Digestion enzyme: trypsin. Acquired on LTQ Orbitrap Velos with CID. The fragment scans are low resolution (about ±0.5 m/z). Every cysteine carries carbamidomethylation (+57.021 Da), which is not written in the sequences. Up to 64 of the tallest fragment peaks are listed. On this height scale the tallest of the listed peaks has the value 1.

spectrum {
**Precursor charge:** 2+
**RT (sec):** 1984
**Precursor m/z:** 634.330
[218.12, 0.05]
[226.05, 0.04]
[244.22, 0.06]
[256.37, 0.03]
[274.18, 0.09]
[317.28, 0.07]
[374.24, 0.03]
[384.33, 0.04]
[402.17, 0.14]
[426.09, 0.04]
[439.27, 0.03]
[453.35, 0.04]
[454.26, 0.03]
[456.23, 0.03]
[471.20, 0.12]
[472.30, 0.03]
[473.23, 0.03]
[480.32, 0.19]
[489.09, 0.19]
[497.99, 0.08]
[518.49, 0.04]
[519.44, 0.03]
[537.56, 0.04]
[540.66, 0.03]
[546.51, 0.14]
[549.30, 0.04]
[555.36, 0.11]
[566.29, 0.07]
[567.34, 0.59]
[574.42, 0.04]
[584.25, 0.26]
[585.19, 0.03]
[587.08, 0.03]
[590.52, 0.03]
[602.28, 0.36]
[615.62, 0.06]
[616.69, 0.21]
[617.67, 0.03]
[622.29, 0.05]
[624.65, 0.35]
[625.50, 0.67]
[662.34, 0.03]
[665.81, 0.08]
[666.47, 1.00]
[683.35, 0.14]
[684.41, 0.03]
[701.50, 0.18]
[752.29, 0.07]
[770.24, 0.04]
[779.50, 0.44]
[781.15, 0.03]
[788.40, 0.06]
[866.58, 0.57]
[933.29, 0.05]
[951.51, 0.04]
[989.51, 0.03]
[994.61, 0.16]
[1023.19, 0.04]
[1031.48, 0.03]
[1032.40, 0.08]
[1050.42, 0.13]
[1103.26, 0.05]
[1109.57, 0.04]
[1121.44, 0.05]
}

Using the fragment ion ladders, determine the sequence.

Precursor: m/z 634.330; charge: 2+; neutral mass: 1266.645 Da.

The y-ion series, read from the C-terminus, with a start of 19.018 (water plus a proton):
y2 218.12: +199.10 = a gap, perhaps A + K/Q
y3 317.28: +99.16 = V
y4 480.32: +163.04 = Y
y5 567.34: +87.02 = S
y6 666.47: +99.13 = V
y7 779.50: +113.03 = L/I
y8 866.58: +87.08 = S
y9 994.61: +128.03 = K/Q
y10 1109.57: +114.96 = D
Remaining mass between the last y ion and MH+: 158.08 = a gap, perhaps A + S, or G + T

The b ions, taken from the N-terminus, build up from a proton (1.007):
b? 274.18: +273.17 = a gap, perhaps C(+57.02) + L/I, or S + W
b? 402.17: +127.99 = K/Q
b? 602.28: +200.11 = a gap, perhaps A + E, or L/I + S, or T + V
b? 701.50: +99.22 = V
b? 788.40: +86.90 = S
b? 951.51: +163.11 = Y
b? 1050.42: +98.91 = V
b? 1121.44: +71.02 = A
From the last b ion to the whole peptide (MH+, less water): 128.20 = K/Q

Result: (158.08 Da)D(K/Q)SLVSYVA(K/Q), incomplete where a mass is shown. Leu and Ile weigh the same, so both are written L.

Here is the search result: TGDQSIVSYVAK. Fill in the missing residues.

Gap 158.08 -> TG (158.069)
The whole peptide comes to 1266.646 Da, against 1266.645 measured.

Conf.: 99%
Peaks accounted for: 218.12 is y2; 274.18 is b3; 317.28 is y3; 374.24 is a4; 384.33 is b4-H2O; 402.17 is b4; 471.20 is b5-H2O; 480.32 is y4; 489.09 is b5 or y9-H2O^2+; 497.99 is y9^2+; 546.51 is y10-H2O^2+; 549.30 is y5-H2O; 555.36 is y10^2+; 567.34 is y5; 584.25 is b6-H2O or y11^2+; 602.28 is b6; 625.50 is precursor-H2O^2+; 666.47 is y6; 683.35 is b7-H2O; 701.50 is b7; 779.50 is y7; 788.40 is b8; 866.58 is y8; 951.51 is b9; 994.61 is y9; 1050.42 is b10; 1109.57 is y10; 1121.44 is b11